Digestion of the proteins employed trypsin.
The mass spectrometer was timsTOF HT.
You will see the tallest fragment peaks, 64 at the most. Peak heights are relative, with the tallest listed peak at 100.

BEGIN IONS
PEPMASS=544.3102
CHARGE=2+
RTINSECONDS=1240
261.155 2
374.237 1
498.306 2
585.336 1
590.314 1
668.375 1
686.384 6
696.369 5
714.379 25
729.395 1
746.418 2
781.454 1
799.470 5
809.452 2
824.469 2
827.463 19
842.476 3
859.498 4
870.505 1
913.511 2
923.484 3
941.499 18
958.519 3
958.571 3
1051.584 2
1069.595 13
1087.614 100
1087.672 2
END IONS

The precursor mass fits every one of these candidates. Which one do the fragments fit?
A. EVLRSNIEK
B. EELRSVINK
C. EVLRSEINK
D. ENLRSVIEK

Option C: EVLRSEINK. Ion matches (b and y): 7 for A, 6 for B, 11 for C and 2 for D.

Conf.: 99%
Identified fragments:
261.155 y2
374.237 y3
590.314 y5
746.418 y6
859.498 y7
958.571 y8
498.306 b4
585.336 b5
714.379 b6
827.463 b7
941.499 b8
729.395 y6-NH3
842.476 y7-NH3
696.369 b6-H2O
809.452 b7-H2O
923.484 b8-H2O
686.384 a6
799.470 a7
913.511 a8
1087.614 precursor